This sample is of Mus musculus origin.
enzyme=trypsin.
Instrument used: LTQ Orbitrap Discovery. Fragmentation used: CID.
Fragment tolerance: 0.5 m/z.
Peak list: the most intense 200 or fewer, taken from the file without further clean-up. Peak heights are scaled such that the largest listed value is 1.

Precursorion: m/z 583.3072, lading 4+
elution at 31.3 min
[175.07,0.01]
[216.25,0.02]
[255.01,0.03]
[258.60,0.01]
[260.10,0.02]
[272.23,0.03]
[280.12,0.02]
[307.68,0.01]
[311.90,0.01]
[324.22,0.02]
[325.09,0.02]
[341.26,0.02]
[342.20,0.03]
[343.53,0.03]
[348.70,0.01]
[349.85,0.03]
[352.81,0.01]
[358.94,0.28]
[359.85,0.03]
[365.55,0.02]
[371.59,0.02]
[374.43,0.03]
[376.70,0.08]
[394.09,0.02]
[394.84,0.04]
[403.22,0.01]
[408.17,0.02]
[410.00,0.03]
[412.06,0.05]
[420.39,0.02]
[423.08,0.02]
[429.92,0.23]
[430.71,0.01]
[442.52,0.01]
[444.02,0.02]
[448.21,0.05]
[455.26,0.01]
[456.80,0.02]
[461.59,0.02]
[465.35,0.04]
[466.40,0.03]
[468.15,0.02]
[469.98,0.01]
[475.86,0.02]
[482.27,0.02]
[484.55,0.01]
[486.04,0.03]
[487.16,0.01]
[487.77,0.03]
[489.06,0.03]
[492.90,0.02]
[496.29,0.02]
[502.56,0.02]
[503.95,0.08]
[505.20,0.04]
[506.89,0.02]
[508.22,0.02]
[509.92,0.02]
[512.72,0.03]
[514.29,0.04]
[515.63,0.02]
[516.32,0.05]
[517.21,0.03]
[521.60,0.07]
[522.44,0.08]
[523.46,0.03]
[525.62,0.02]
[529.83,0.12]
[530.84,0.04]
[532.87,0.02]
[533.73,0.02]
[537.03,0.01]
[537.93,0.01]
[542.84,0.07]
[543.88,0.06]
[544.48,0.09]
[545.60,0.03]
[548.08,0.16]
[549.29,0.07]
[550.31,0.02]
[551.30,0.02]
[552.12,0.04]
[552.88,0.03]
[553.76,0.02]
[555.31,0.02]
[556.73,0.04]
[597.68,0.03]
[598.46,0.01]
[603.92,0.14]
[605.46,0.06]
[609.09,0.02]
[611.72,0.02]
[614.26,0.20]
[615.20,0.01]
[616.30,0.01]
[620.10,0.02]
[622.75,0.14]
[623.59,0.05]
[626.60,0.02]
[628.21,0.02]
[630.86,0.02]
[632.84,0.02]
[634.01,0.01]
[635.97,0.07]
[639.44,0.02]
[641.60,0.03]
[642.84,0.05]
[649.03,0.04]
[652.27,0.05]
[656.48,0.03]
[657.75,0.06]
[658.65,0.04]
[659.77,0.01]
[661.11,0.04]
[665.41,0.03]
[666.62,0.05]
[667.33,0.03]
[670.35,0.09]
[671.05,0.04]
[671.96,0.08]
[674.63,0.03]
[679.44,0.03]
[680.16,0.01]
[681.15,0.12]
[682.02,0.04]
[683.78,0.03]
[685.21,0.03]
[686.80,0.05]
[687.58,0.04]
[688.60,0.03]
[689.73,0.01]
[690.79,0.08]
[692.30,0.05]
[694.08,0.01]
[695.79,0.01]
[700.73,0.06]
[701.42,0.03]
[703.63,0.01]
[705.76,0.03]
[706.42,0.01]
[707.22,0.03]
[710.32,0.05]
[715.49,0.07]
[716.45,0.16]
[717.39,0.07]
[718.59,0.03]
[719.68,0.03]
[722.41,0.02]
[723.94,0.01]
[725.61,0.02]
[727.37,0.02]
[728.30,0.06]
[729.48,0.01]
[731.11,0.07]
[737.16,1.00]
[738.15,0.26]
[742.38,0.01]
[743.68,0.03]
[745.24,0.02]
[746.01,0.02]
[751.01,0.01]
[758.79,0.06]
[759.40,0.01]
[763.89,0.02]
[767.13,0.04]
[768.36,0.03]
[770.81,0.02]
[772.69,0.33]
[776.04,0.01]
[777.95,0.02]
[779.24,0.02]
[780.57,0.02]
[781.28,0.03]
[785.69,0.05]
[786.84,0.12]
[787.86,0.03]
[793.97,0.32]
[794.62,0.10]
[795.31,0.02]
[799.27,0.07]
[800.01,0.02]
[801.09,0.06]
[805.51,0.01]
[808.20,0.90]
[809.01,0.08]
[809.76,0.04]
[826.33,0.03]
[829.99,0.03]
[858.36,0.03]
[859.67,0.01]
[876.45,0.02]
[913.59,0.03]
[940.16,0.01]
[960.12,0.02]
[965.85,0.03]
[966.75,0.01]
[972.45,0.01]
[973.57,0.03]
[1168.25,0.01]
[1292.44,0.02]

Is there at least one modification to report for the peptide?
Modifications to report: none.

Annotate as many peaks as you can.
y_2 = 272.23; y_6²⁺ or y_3 = 358.94; y_8²⁺ = 429.92; b_9²⁺ = 529.83; b_17³⁺ = 603.92; b_11²⁺ = 622.75; b_12-H2O²⁺ = 670.35; y_6 = 716.45; y_6 iso1 = 717.39; b_13²⁺ = 737.16; b_14²⁺ = 772.69; y_15²⁺ = 794.62; b_15²⁺ = 808.20; y_8 = 858.36; y_9 = 973.57

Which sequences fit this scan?
TRRISQTSQVSIDAAHGYSPR
Assignment confidence: 0.99